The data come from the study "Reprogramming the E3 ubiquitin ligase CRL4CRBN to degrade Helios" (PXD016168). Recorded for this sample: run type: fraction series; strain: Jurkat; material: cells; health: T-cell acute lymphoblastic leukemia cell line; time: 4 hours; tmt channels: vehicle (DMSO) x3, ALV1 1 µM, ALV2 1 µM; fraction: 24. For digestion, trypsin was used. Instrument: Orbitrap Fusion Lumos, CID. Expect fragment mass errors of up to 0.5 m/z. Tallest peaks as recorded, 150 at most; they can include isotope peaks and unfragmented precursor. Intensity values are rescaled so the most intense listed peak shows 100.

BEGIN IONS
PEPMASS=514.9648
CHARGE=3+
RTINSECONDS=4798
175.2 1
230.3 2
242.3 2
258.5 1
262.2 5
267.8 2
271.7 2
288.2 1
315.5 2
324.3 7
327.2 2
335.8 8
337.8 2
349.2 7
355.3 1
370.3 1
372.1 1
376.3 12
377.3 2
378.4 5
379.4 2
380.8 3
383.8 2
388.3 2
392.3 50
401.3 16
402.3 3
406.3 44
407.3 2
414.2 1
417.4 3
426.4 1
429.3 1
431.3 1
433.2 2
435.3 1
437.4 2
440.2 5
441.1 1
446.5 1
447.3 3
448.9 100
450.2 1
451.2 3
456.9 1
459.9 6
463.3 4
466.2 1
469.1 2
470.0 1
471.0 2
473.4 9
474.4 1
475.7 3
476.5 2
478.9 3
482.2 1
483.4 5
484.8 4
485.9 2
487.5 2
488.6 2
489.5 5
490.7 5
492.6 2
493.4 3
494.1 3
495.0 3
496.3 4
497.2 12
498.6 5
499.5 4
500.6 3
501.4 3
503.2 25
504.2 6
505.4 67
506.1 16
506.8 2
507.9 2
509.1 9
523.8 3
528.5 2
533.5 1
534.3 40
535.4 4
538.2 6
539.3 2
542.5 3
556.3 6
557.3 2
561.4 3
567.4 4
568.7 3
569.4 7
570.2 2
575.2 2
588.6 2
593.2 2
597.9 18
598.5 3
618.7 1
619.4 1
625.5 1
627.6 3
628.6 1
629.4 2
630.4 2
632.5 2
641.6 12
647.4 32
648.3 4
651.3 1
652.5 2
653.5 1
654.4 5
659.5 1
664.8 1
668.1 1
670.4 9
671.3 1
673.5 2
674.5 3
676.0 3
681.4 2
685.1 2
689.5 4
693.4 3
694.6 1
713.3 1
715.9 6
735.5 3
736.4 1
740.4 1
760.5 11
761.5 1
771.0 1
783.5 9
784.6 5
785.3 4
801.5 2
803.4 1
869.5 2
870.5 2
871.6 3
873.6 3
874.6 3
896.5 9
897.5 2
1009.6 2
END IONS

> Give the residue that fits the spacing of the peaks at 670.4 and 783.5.
They sit 113.1 apart, and that matches leucine or isoleucine (L/I) (residue mass 113.1).

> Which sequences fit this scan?
#1 (tmt)-SPQQLLLQGSSR: 99%

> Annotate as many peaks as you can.
b_6(2+) at 448.9, b_7(2+) at 505.4, b_5(2+) at 392.3, y_4 at 406.3, y_5 at 534.3, y_6 at 647.4, b_9(2+) at 597.9, b_10(2+) at 641.6, y_7 at 760.5, b_6 at 896.5, b_4 at 670.4, b_5 at 783.5, precursor-H2O(3+) at 509.1, b_4(2+) at 335.8, y_3 at 349.2, y_6(2+) at 324.3, y_2 at 262.2, b_5 iso1 at 784.6, y_6 iso1 at 648.3, y_5 iso1 at 535.4, y_8 at 873.6, y_7(2+) at 380.8, y_9(2+) at 501.4, y_4 iso1 at 407.3, b_4-H2O at 652.5, b_6 iso1 at 897.5, y_7 iso1 at 761.5, b_4 iso1 at 671.3

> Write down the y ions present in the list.
y2, y3, y4, y5, y6, y7, y8 and y9.

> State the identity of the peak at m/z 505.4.
Ion b_7(2+) is the peak at m/z 505.4: the first 7 residues (SPQQLLL), charge 2+.

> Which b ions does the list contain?
b4, b5, b6, b7, b9 and b10.

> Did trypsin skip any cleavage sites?
There are none.